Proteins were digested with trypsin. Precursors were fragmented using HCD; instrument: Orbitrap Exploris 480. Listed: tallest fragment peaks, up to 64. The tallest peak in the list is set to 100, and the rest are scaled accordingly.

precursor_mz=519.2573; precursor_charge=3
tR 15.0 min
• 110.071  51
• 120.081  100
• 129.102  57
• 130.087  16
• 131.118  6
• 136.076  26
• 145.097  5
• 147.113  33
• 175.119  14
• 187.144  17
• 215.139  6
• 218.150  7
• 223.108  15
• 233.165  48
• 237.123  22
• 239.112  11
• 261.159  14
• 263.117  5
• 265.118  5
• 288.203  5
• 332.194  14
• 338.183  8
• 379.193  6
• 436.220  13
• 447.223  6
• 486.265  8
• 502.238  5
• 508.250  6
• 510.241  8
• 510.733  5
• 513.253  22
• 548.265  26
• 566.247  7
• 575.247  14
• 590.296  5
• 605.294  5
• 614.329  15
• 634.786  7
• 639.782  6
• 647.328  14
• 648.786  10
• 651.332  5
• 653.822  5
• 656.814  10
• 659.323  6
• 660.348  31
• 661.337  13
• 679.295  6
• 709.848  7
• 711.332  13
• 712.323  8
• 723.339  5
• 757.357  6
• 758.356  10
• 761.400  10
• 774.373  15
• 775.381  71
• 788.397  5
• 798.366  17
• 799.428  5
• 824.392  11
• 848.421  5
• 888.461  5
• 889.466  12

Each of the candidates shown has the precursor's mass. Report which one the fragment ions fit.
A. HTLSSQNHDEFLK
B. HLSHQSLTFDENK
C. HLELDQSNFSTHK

A, HTLSSQNHDEFLK.

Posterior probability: 0.99
Labelled peaks:
immonium H 110.071
immonium F 120.081
y1-H2O+ 129.102
y1-NH3+ 130.087
y1+ 147.113
b2+ 239.112
b5-H2O+ 508.250
b9++ 510.733
p-H2O+++ 513.253
b10-H2O++ 566.247
b10++ 575.247
b11-H2O++ 639.782
b11++ 648.786
y5+ 651.332
y11++ 659.323
y12++ 709.848
y6+ 788.397